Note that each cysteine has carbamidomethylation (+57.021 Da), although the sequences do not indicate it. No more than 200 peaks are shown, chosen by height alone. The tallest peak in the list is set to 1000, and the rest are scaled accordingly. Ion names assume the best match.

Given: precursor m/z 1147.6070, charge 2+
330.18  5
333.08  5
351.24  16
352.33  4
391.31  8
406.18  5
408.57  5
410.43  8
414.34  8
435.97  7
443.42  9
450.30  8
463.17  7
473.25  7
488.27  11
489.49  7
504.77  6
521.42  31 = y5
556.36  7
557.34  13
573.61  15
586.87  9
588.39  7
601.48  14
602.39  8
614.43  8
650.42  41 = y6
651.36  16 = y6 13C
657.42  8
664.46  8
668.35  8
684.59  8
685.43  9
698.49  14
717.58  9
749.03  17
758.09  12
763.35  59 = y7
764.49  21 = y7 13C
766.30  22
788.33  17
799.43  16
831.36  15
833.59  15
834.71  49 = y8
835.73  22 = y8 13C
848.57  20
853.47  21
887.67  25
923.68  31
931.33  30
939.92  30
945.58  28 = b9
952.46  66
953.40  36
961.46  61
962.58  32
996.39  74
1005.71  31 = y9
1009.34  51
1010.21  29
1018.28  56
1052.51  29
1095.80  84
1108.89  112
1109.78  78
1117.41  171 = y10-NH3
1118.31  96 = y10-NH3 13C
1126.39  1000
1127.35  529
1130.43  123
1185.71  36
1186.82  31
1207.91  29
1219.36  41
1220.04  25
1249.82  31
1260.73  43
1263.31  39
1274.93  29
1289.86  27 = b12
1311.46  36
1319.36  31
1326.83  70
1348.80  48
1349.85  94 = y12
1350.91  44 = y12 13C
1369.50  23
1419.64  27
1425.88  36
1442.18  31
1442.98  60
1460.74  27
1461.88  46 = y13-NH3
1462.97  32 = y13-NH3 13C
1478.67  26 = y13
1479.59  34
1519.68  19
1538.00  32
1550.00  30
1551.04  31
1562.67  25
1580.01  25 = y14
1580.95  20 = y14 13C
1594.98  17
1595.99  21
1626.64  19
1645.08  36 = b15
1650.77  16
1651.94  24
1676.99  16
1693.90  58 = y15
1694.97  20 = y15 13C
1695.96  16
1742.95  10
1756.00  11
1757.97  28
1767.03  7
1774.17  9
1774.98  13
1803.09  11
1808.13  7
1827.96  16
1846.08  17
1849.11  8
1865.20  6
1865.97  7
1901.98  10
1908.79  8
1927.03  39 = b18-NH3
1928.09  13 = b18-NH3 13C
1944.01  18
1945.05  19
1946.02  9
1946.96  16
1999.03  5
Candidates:
1. LFIGGLNTETNEK[+43.0058]ALEAVFGK [probable, 90%]
Modified residues: carbamylation on K13
Chemical formula: C103H164N26O33
Calculated monoisotopic mass: 2293.1954 Da
Precursor mass error: +1.8 ppm
Explained intensity: 20%
Bonds covered: 9 of 20
Neutral mass: 2293.199 Da
Residues whose order the peaks leave open: L1-L6, T10-E12, A17-K21

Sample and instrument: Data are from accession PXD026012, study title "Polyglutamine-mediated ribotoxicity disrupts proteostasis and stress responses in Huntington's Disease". Species listed for the study: Homo sapiens and Mus musculus. Recorded for this sample: method: CID, ion trap MS/MS peak list (MaxQuant). Enzyme used for proteolysis: trypsin. Expect fragment mass errors of up to 0.5 m/z.